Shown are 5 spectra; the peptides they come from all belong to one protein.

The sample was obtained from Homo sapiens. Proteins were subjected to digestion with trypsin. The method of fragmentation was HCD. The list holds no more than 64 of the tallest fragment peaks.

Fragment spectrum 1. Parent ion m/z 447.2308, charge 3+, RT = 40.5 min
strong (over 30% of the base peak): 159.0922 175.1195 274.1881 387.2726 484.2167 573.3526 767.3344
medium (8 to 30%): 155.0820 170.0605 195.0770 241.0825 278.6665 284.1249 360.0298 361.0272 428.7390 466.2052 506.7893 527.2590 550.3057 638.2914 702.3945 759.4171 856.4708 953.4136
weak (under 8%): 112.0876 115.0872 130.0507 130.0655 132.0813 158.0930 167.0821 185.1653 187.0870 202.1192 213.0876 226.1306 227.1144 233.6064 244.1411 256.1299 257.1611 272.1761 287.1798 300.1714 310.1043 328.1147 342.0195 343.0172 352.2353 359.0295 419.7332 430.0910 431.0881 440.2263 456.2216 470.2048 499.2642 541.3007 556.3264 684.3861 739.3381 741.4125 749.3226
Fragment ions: 175.1195: y1, 274.1881: y2, 387.2726: y3, 573.3526: y4, 287.1798: y4 2+, 702.3945: y5, 759.4171: y6, 856.4708: y7, 428.7390: y7 2+, 506.7893: y8 2+, 550.3057: y9 2+, 241.0825: b2, 328.1147: b3, 484.2167: b4, 638.2914: b6, 767.3344: b7, 953.4136: b8, 158.0930: y1-NH3, 257.1611: y2-NH3, 556.3264: y4-NH3, 278.6665: y4-NH3 2+, 684.3861: y5-H2O, 741.4125: y6-H2O, 419.7332: y7-H2O 2+, 541.3007: y9-H2O 2+, 310.1043: b3-H2O, 466.2052: b4-H2O, 233.6064: b4-H2O 2+, 749.3226: b7-H2O, 213.0876: a2, 456.2216: a4, 739.3381: a7, 155.0820: int. PG, 226.1306: int. SR-H2O, 244.1411: int. SR, 272.1761: int. WL-CO, 284.1249: int. PGE, 300.1714: int. WL, 440.2263: int. RPGE, 470.2048: int. PGEW, 112.0876: immonium R-NH3, 159.0922: immonium W
What it could be:
#1 [Gln->pyro-Glu]-QESRPGEWLVR - confident, 99%

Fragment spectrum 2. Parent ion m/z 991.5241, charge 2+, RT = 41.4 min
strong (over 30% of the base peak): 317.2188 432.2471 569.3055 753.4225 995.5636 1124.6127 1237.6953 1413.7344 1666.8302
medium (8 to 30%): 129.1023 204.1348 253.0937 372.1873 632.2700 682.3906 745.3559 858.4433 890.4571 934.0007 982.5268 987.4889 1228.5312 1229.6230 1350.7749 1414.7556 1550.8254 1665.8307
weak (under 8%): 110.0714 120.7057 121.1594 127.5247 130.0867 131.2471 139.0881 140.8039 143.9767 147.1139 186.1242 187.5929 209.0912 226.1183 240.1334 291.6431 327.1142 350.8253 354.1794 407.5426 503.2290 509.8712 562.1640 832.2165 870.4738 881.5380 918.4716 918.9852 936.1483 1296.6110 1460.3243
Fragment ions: 147.1139: y1, 204.1348: y2, 317.2188: y3, 432.2471: y4, 569.3055: y5, 682.3906: y6, 753.4225: y7, 995.5636: y9, 1124.6127: y10, 1237.6953: y11, 1350.7749: y12, 934.0007: y16 2+, 372.1873: b3, 503.2290: b4, 632.2700: b5, 745.3559: b6, 858.4433: b7, 987.4889: b8, 1229.6230: b10, 1413.7344: b12, 1665.8307: b14, 918.4716: b16 2+, 129.1023: y1-H2O, 130.0867: y1-NH3, 186.1242: y2-H2O, 226.1183: b2-H2O, 354.1794: b3-H2O, 982.5268: parent-H2O 2+, 253.0937: int. HD, 110.0714: immonium H, 1666.8302: b14 13C
What it could be:
#1 DKQMELLENKAIHDLGK - confident, 99%

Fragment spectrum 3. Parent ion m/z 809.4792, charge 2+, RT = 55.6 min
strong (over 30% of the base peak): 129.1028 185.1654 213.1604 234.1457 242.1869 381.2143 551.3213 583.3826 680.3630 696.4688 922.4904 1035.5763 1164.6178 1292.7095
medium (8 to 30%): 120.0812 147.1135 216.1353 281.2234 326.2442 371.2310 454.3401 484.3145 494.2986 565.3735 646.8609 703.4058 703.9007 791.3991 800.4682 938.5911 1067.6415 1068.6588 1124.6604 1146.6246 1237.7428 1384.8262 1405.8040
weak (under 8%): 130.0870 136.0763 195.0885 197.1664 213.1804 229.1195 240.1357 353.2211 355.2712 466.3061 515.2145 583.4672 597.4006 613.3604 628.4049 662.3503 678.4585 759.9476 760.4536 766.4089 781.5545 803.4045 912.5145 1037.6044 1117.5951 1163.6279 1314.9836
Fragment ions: 147.1135: y1, 234.1457: y2, 381.2143: y3, 494.2986: y4, 551.3213: y5, 680.3630: y6, 922.4904: y8, 1035.5763: y9, 1164.6178: y10, 1292.7095: y11, 646.8609: y11 2+, 1405.8040: y12, 703.4058: y12 2+, 759.9476: y13 2+, 213.1604: b2, 326.2442: b3, 454.3401: b4, 583.3826: b5, 696.4688: b6, 938.5911: b8, 1067.6415: b9, 1124.6604: b10, 1237.7428: b11, 129.1028: y1-H2O, 130.0870: y1-NH3, 216.1353: y2-H2O, 662.3503: y6-H2O, 791.3991: y7-H2O, 565.3735: b5-H2O, 678.4585: b6-H2O, 185.1654: a2, 800.4682: parent-H2O 2+, 242.1869: int. LK, 353.2211: int. LKE-H2O, 355.2712: int. LLK, 371.2310: int. LKE, 484.3145: int. LLKE, 120.0812: immonium F, 760.4536: y13 2+ 13C
What it could be:
#1 VLLKEILEQ[Deamidated]GLFSK - confident, 99%

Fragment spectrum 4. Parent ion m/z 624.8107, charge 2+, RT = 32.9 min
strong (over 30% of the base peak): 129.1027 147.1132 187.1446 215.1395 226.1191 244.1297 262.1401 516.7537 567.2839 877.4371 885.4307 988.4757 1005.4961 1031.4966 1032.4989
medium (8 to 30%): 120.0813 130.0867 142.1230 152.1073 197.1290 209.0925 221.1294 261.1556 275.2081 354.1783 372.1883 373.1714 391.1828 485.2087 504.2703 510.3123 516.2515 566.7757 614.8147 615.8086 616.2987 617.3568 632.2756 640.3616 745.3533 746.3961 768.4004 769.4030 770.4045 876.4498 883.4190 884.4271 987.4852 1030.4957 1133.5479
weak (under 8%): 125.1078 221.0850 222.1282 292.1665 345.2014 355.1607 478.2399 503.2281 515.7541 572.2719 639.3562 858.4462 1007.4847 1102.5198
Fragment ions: 147.1132: y1, 262.1401: y2, 391.1828: y3, 504.2703: y4, 617.3568: y5, 746.3961: y6, 877.4371: y7, 1005.4961: y8, 244.1297: b2, 372.1883: b3, 503.2281: b4, 632.2756: b5, 745.3533: b6, 858.4462: b7, 987.4852: b8, 1102.5198: b9, 129.1027: y1-H2O, 130.0867: y1-NH3, 373.1714: y3-H2O, 988.4757: y8-NH3, 226.1191: b2-H2O, 354.1783: b3-H2O, 355.1607: b3-NH3, 615.8086: parent-H2O 2+, 616.2987: parent-NH3 2+
What it could be:
#1 DKQMELLEN[Deamidated]K - confident, 99%

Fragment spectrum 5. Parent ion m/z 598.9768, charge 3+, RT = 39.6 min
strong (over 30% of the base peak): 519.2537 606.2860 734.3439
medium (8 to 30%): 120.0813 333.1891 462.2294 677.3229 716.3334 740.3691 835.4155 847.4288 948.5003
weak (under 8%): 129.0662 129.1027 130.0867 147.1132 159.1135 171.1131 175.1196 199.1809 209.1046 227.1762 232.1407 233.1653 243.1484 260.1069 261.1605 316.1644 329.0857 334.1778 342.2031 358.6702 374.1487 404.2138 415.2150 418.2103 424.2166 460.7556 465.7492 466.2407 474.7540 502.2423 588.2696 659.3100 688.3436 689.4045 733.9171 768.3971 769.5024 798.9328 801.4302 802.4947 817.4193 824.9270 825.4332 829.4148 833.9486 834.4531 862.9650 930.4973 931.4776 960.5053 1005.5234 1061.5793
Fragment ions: 175.1196: y1, 232.1407: y2, 333.1891: y3, 462.2294: y4, 519.2537: y5, 606.2860: y6, 677.3229: y7, 734.3439: y8, 847.4288: y9, 424.2166: y9 2+, 960.5053: y10, 260.1069: b2, 374.1487: b3, 502.2423: b4, 688.3436: b6, 835.4155: b7, 418.2103: b7 2+, 948.5003: b8, 474.7540: b8 2+, 1061.5793: b9, 316.1644: y3-NH3, 588.2696: y6-H2O, 659.3100: y7-H2O, 716.3334: y8-H2O, 358.6702: y8-H2O 2+, 829.4148: y9-H2O, 415.2150: y9-H2O 2+, 930.4973: b8-H2O, 931.4776: b8-NH3, 465.7492: b8-H2O 2+, 466.2407: b8-NH3 2+, 129.0662: int. GA, 171.1131: int. LG, 199.1809: int. IL-CO, 227.1762: int. IL, 233.1653: int. FI-CO, 261.1605: int. FI, 334.1778: int. SVF, 120.0813: immonium F
What it could be:
#1 MQNKSVFILGASGETGR - confident, 99%

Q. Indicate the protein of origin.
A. Protein HTATIP2 (HTATIP2, Q9BUP3).

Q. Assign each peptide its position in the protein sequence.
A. MQNKSVFILGASGETGR (16-32), VLLKEILEQGLFSK (33-46), QESRPGEWLVR (175-185), DKQMELLENK (219-228), DKQMELLENKAIHDLGK (219-235).

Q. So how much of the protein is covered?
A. 59 of its 242 residues (24%).